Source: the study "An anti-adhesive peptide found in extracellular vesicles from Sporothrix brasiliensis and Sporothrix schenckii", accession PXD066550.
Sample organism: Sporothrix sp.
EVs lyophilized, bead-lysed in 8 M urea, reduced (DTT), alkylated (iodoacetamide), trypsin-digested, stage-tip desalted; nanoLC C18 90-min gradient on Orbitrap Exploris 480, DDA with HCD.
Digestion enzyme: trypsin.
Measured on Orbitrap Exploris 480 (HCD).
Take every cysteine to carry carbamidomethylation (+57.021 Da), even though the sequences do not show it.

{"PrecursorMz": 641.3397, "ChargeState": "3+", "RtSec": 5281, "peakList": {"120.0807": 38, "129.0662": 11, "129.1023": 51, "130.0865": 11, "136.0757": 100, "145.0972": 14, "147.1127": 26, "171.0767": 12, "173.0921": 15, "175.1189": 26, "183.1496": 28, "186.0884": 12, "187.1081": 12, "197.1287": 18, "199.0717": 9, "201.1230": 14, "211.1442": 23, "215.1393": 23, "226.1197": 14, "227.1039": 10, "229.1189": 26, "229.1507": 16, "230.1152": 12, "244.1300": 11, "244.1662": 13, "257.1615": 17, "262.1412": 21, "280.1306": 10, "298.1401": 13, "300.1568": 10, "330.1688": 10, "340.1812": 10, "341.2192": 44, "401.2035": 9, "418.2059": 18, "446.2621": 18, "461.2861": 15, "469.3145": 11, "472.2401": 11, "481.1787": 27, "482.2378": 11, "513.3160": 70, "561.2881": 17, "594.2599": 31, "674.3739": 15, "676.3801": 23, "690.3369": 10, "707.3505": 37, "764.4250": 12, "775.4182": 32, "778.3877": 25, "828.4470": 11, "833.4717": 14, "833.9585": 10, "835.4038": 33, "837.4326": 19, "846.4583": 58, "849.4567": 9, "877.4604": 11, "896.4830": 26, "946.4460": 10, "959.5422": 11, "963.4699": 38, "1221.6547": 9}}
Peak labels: 147.11 (y1 +K), 262.14 (y2 +D), 446.26 (y4 +AL), 561.29 (y5 +D), 674.37 (y6 +L), 775.42 (y7 +T), 846.46 (y8 +A), 959.54 (y9 +I), 481.18 (b4), 594.26 (b5 +I), 707.35 (b6 +I), 835.40 (b7 +Q), 418.21 (b7^2), 963.47 (b8 +Q), 482.24 (b8^2), 129.10 (y1-H2O), 130.09 (y1-NH3), 244.13 (y2-H2O), 828.45 (y8-H2O), 946.45 (b8-NH3), 300.16 (int LDA), 330.17 (int TLD), 401.20 (int ATLD)
Possible peptides:
  NDNHIIQQIATLDALDK | 99%
Modifications: none
Molecular formula: C82H136N24O29
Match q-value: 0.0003